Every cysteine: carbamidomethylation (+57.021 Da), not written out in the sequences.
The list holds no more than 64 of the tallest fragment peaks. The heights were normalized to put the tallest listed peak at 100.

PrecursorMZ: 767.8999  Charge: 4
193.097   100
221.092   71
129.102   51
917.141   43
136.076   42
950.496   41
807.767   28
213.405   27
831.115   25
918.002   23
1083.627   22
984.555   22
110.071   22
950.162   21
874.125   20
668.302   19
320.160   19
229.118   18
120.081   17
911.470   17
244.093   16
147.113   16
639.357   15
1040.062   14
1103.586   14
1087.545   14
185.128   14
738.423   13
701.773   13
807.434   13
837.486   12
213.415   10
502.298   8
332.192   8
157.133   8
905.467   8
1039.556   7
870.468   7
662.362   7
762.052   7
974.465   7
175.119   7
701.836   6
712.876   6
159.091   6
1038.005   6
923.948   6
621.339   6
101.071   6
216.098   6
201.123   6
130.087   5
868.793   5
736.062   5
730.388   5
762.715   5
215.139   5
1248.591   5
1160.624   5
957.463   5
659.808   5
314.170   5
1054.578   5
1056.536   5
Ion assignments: 147.11 y1 +K, 332.19 y3 +GQ, 502.30 y5 +GI, 639.36 y6 +H, 738.42 y7 +V, 837.49 y8 +V, 984.56 y9 +F, 1083.63 y10 +V, 1103.59 y20²⁺, 736.06 y20³⁺, 807.43 y22³⁺ +TL, 831.12 y23³⁺ +A, 874.13 y24³⁺ +E, 917.14 y25³⁺ +E, 950.16 y26³⁺ +V, 712.88 y26⁴⁺, 221.09 b2 +GY, 320.16 b3 +V, 129.10 y1-H2O, 130.09 y1-NH3, 193.10 a2, 201.12 internal VE-CO, 215.14 internal TL, 216.10 internal SQ, 229.12 internal VE, 101.07 imm(Q), 110.07 imm(H), 120.08 imm(F), 136.08 imm(Y), 807.77 y22³⁺ 13C, 950.50 y26³⁺ 13C
Ranking:
1. GYVEEATLEDKPSQTSHIVFVVHGIGQK	secure, 99%
Modifications: none
Molecular formula: C137H214N36O44
Calculated mass: 3067.5615 Da
Error: +2.9 ppm
Matched intensity: 70%
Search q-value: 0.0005
Order taken from the database: G1-Y2, T7-L8, E9-I18, G24-I25, G26-Q27

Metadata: The sample derives from Mus musculus. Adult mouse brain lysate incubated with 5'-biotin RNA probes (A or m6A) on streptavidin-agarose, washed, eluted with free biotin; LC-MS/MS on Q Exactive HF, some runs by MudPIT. Sample details: material: brain lysate; extract: RNA pulldown eluate (biotin elution). Protease used: trypsin. Mass spectrometer: Q Exactive HF.